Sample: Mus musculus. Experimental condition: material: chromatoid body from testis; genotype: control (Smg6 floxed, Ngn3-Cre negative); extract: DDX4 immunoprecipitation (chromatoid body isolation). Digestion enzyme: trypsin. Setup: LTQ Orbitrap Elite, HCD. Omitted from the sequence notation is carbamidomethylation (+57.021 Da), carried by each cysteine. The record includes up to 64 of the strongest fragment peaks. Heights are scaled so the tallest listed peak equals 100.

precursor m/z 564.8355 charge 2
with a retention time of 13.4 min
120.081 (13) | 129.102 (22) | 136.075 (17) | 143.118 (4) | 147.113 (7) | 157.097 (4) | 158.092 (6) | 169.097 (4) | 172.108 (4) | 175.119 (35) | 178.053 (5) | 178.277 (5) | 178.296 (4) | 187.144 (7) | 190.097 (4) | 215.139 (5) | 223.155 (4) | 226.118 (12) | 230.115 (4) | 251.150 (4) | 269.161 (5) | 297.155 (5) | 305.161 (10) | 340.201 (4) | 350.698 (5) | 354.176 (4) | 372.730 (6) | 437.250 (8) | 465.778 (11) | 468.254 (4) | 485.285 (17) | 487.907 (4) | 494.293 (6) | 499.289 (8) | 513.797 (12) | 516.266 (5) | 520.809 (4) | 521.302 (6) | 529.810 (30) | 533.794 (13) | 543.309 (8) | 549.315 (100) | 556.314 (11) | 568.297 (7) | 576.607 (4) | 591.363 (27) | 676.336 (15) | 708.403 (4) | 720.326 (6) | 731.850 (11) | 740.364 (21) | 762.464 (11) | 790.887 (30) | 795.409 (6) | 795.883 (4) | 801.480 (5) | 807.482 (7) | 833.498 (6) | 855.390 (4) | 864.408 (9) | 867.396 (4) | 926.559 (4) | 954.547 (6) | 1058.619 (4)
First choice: AGPAGR(+28.03)GLVFR
Probability correct: 0.90
Modified residues: dimethylation on R6
Molecular formula: C51H85N17O12
Explained intensity: 23%
Cleavages seen: 6 of 10
Order not shown by the fragments: A1-P3, G7-V9
Peaks accounted for:
175.119 → y1
591.363 → y5
120.081 → imm. F
226.118 → b3
556.314 → prec-NH3^2
305.161 → y2-NH3
807.482 → b9
954.547 → b10
158.092 → y1-NH3
297.155 → b4
269.161 → a4
520.809 → y10-NH3^2
926.559 → a10
354.176 → b5